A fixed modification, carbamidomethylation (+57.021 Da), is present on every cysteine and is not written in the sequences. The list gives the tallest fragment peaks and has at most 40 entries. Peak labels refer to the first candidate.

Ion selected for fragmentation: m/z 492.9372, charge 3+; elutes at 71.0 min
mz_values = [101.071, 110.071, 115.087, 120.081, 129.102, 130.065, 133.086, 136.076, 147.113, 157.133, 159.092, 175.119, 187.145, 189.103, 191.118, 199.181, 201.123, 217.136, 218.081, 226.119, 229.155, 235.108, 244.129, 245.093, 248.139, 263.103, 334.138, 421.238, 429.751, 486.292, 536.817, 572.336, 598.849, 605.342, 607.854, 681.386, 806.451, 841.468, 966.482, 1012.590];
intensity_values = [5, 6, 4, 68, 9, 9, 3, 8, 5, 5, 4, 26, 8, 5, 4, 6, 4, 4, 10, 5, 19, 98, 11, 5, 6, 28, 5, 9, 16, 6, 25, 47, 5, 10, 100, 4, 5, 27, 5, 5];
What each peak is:
175.119: y1 +R
605.342: y5
429.751: y7^2 +PR
486.292: y8^2 +I
536.817: y9^2 +T
572.336: y10^2 +A
607.854: y11^2 +A
681.386: y12^2 +F
263.103: b2 +N[Deamidated]F
334.138: b3 +A
841.468: y7-NH3
421.238: y7-NH3^2
598.849: y11-H2O^2
245.093: b2-H2O
235.108: a2
226.119: internal AAT-H2O
244.129: internal AAT
120.081: imm. F
What it could be:
1. N[Deamidated]FAATIPRPFSVR: 99%
Modifications: deamidation on N1; Calculated mass: 1475.7885 Da; Precursor mass error: +0.9 ppm; Protein match: Phenylalanine-4-hydroxylase (PAH, P00439); Organism: Homo sapiens; Stretches of unproven order: P7-R8, P9-V12

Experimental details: This one is from Homo sapiens. Digest: trypsin. Fragmentation: HCD.